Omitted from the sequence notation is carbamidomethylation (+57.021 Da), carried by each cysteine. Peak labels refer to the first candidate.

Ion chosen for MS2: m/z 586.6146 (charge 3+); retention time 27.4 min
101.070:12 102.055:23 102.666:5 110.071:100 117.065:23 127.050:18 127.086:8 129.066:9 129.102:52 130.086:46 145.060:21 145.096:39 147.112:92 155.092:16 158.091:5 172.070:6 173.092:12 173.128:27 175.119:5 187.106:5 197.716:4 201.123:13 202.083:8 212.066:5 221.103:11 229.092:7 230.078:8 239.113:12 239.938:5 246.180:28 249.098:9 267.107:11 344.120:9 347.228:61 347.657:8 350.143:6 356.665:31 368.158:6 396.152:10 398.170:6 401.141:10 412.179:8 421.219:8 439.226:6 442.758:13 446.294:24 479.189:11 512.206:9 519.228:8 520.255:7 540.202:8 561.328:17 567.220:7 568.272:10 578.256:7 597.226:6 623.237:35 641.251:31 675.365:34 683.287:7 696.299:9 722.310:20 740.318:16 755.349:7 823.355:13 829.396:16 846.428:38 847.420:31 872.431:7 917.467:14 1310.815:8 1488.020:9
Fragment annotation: y1 = 147.112, y2 = 246.180, y3 = 347.228, y4 = 446.294, y5 = 561.328, y6 = 675.365, y8 = 846.428, y9 = 917.467, b2 = 145.060, b5 = 540.202, b6 = 641.251, b7 = 740.318, y1-H2O = 129.102, y1-NH3 = 130.086, y8-NH3 = 829.396, b2-H2O = 127.050, b6-H2O = 623.237, b7-H2O = 722.310, b8-H2O = 823.355, b8-H2O²⁺ = 412.179, a2 = 117.065, a5 = 512.206, int AG-CO = 101.070, int AG = 129.066, int TA-CO = 145.096, int GN = 172.070, int TA = 173.092, int TV-CO = 173.128, int TV = 201.123, int ND-CO = 202.083, int HT-H2O = 221.103, int NN = 229.092, int ND = 230.078, int HT = 239.113, int EH-H2O = 249.098, int EH = 267.107, int NND = 344.120, int EHT-H2O = 350.143, int EHT = 368.158, int EEH = 396.152, int GNND = 401.141, int HTVT = 439.226, imm E = 102.055, imm H = 110.071
Possible peptides:
#1 GSEEHTVTAGNNDVTVK, 99%
Modifications: none
Chemical formula: C71H116N22O30
Calculated mass: 1756.8228 Da
Error: -0.5 ppm
Bond coverage: 12 of 16
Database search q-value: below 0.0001
Neutral mass: 1756.822 Da
Order not shown by the fragments: G1-S2, E3-H5, G10-N11

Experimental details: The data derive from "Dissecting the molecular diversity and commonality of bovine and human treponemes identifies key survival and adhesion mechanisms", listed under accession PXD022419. Sample details: material: cell pellet. Proteins were proteolysed with trypsin. MS instrument: Q Exactive.